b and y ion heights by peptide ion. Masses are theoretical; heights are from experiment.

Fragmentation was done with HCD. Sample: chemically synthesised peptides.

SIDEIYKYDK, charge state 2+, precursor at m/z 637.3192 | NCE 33
147.1128 ... 0.77 "y1"
201.1234 ... 0.29 "b2"
316.1503 ... 0.27 "b3"
425.2031 ... 0.29 "y3"
537.2611 ... 0.29 "y8^2+"
553.2980 ... 0.21 "y4"
716.3614 ... 0.44 "y5"
829.4454 ... 0.17 "y6"
958.4880 ... 0.29 "y7"
1073.5150 ... 1.00 "y8"

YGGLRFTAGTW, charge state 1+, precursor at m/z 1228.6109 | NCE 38
205.0972 ... 0.28 "y1"
221.0921 ... 0.34 "b2"
278.1135 ... 1.00 "b3"
306.1448 ... 0.07 "y2"
391.1976 ... 0.12 "b4"
547.2987 ... 0.36 "b5"
1024.5210 ... 0.09 "b10"
1065.5476 ... 0.05 "y10"

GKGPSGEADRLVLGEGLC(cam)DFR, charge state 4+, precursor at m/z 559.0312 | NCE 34
175.1190 ... 0.12 "y1"
186.1237 ... 0.12 "b2"
214.1186 ... 0.01 "b5^2+"
299.1261 ... 0.16 "y4^2+"
322.1874 ... 0.67 "y2"
355.6682 ... 0.02 "y5^2+"
437.2143 ... 0.26 "y3"
478.2332 ... 0.06 "b10^2+"
534.7753 ... 0.13 "b11^2+"
584.3094 ... 0.32 "b12^2+"
597.2449 ... 1.00 "y4"
613.2940 ... 0.02 "b7"
640.8515 ... 0.27 "b13^2+"
669.3622 ... 0.28 "b14^2+"
710.3290 ... 0.10 "y5"
733.8835 ... 0.12 "b15^2+"
762.3943 ... 0.58 "b16^2+"
767.3505 ... 0.21 "y6"
818.9363 ... 0.02 "b17^2+"
953.4146 ... 0.04 "y8"
1167.6117 ... 0.04 "b12"

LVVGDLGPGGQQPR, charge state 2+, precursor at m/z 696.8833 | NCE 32
175.1190 ... 0.02 "y1"
213.1598 ... 0.63 "b2"
272.1717 ... 0.17 "y2"
312.2282 ... 0.05 "b3"
369.2496 ... 0.03 "b4"
370.1959 ... 0.16 "y7^2+"
398.7067 ... 0.08 "y8^2+"
400.2303 ... 0.06 "y3"
455.2487 ... 0.03 "y9^2+"
484.2766 ... 0.09 "b5"
512.7621 ... 0.01 "y10^2+"
528.2889 ... 0.03 "y4"
585.3104 ... 0.07 "y5"
590.8071 ... 0.05 "y12^2+"
597.3607 ... 0.02 "b6"
640.3413 ... 0.01 "y13^2+"
642.3318 ... 0.07 "y6"
654.3821 ... 0.02 "b7"
739.3846 ... 0.76 "y7"
796.4060 ... 1.00 "y8"
808.4564 ... 0.01 "b9"
909.4901 ... 0.30 "y9"
993.5364 ... 0.01 "b11"
1024.5171 ... 0.11 "y10"
1081.5385 ... 0.43 "y11"
1121.5950 ... 0.01 "b12"
1180.6069 ... 0.29 "y12"
1279.6753 ... 0.01 "y13"

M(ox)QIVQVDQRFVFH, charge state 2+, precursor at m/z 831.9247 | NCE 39
156.0768 ... 1.00 "y1"
276.1013 ... 0.96 "b2"
303.1452 ... 0.36 "y2"
389.1853 ... 0.65 "b3"
402.2136 ... 0.07 "y3"
488.2537 ... 0.06 "b4"
549.2820 ... 0.07 "y4"
705.3831 ... 0.06 "y5"
833.4417 ... 0.70 "y6"
948.4686 ... 0.16 "y7"
1047.5370 ... 0.17 "y8"
1175.5956 ... 0.27 "y9"
1274.6641 ... 0.34 "y10"
1387.7480 ... 0.16 "y11"

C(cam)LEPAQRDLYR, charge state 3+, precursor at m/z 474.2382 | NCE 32
175.1190 ... 0.19 "y1"
274.1220 ... 0.09 "b2"
338.1823 ... 0.02 "y2"
361.7008 ... 0.01 "y5^2+"
403.1646 ... 0.05 "b3"
425.7301 ... 0.03 "y6^2+"
451.2664 ... 0.10 "y3"
461.2487 ... 0.06 "y7^2+"
509.7751 ... 1.00 "y8^2+"
566.2933 ... 0.06 "y4"
574.2964 ... 0.59 "y9^2+"
630.8384 ... 0.24 "y10^2+"

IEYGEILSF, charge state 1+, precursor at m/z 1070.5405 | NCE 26
166.0863 ... 0.01 "y1"
243.1339 ... 0.11 "b2"
253.1183 ... 0.04 "y2"
366.2024 ... 0.03 "y3"
406.1973 ... 0.07 "b3"
463.2187 ... 0.28 "b4"
479.2864 ... 0.04 "y4"
592.2613 ... 0.75 "b5"
608.3290 ... 0.02 "y5"
665.3505 ... 0.02 "y6"
705.3454 ... 1.00 "b6"
818.4294 ... 0.36 "b7"
828.4138 ... 0.13 "y7"
905.4615 ... 0.14 "b8"
957.4564 ... 0.01 "y8"

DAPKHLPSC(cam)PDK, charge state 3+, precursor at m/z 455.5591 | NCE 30
147.1128 ... 0.23 "y1"
187.0713 ... 0.16 "b2"
262.1397 ... 0.03 "y2"
275.1426 ... 0.06 "b5^2+"
352.1576 ... 0.58 "y6^2+"
359.1925 ... 0.32 "y3"
408.6996 ... 0.04 "y7^2+"
423.7271 ... 0.09 "b8^2+"
477.2291 ... 0.18 "y8^2+"
519.2231 ... 0.12 "y4"
541.2766 ... 0.03 "y9^2+"
549.2780 ... 0.28 "b5"
552.2687 ... 0.03 "b10^2+"
589.8030 ... 0.31 "y10^2+"
606.2552 ... 0.34 "y5"
662.3621 ... 0.16 "b6"
703.3079 ... 1.00 "y6"
816.3920 ... 0.11 "y7"
846.4468 ... 0.03 "b8"
953.4509 ... 0.09 "y8"

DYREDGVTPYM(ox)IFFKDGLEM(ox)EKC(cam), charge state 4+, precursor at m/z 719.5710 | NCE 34
179.0485 ... 1.00 "y1"
279.0975 ... 0.03 "b2"
307.1435 ... 0.31 "y2"
368.6485 ... 0.02 "b6^2+"
418.1827 ... 0.12 "b7^2+"
435.1987 ... 0.09 "b3"
436.1860 ... 0.09 "y3"
468.7065 ... 0.27 "b8^2+"
517.2329 ... 0.07 "b9^2+"
563.2494 ... 0.07 "y9^2+"
564.2413 ... 0.11 "b4"
583.2214 ... 0.10 "y4"
598.7646 ... 0.02 "b10^2+"
626.9625 ... 0.03 "b15^3+"
636.7836 ... 0.09 "y10^2+"
647.2928 ... 0.20 "y15^3+"
679.2682 ... 0.16 "b5"
680.9753 ... 0.03 "y16^3+"
710.3178 ... 0.16 "y11^2+"
712.2640 ... 0.08 "y5"
736.2897 ... 0.54 "b6"
766.8598 ... 0.12 "y12^2+"
835.3581 ... 0.55 "b7"
840.3775 ... 0.10 "y13^2+"
882.3696 ... 0.09 "y7"
921.9092 ... 0.07 "y14^2+"
936.4058 ... 0.32 "b8"
939.9402 ... 0.03 "b15^2+"
970.4355 ... 0.12 "y15^2+"
997.3965 ... 0.06 "y8"
1125.4915 ... 0.04 "y9"
1196.5219 ... 0.02 "b10"
1272.5599 ... 0.03 "y10"